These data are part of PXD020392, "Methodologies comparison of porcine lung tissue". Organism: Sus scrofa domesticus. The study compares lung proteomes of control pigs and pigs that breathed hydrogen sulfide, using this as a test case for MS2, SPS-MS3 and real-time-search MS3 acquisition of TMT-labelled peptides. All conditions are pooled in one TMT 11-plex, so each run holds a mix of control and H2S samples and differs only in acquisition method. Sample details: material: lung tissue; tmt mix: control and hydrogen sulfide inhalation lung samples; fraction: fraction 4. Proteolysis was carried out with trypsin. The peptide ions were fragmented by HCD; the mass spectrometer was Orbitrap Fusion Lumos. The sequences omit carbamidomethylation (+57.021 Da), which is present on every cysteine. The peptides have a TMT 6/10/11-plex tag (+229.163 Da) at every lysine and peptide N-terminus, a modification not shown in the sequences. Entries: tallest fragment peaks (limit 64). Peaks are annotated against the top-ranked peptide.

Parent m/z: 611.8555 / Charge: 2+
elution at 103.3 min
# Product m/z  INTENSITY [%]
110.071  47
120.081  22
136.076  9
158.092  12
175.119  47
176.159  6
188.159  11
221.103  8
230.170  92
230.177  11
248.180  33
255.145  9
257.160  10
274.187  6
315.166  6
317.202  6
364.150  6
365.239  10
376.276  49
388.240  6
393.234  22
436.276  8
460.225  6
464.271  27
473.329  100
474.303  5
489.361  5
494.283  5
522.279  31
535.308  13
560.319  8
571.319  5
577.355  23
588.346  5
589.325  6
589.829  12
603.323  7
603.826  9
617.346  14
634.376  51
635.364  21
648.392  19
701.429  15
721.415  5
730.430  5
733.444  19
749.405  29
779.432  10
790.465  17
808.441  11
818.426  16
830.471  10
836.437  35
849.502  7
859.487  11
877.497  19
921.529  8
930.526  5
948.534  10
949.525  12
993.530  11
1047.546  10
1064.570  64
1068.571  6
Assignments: 175.119 y1, 274.187 y2, 474.303 y4, 588.346 y5, 701.429 y6, 830.471 y7, 393.234 b1, 522.279 b2, 635.364 b3, 749.405 b4, 836.437 b5, 949.525 b6, 158.092 y1-NH3, 257.160 y2-NH3, 571.319 y5-NH3, 617.346 b3-H2O, 818.426 b5-H2O, 365.239 a1, 494.283 a2, 808.441 a5, 921.529 a6, 315.166 INS internal, 136.076 immonium Y, 230.170 tag ion
Top candidate: YEINSLVR, almost certain, 99%
Mods: only the fixed ones
Molecular formula: C52[13C]4H92N13[15N]O16
Theoretical neutral mass: 1221.6920 Da
Mass error: +3.6 ppm
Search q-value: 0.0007
Measured neutral mass: 1221.696 Da
Order taken from the database: none